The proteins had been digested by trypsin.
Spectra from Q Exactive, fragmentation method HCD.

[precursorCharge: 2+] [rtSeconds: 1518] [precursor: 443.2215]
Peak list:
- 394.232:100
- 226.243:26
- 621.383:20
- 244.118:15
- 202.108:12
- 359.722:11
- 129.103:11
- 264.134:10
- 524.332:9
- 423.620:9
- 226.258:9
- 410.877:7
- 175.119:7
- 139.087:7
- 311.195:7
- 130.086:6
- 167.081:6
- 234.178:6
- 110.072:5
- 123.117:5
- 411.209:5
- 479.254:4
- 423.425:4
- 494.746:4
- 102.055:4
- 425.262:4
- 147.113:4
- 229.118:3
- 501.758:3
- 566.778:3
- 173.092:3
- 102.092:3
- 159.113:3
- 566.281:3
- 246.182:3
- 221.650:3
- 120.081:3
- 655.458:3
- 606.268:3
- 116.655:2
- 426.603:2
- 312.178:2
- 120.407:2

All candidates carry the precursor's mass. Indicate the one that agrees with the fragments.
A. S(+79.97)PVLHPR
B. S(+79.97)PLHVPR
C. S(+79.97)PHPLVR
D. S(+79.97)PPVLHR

Candidate D: S(+79.97)PPVLHR. The b and y ions that match come to 4 for A, 4 for B, 4 for C and 7 for D.

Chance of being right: 0.90
Not ruled out: S(+79.97)PPVIHR - 0.10
Explained peaks for the leading candidate:
110.072,H immonium
167.081,b(2)-H3PO4
175.119,y(1)
264.134,b(3)-H3PO4
311.195,y(5)^2
312.178,y(2)
359.722,y(6)^2
394.232,parent-H3PO4^2
425.262,y(3)
524.332,y(4)
621.383,y(5)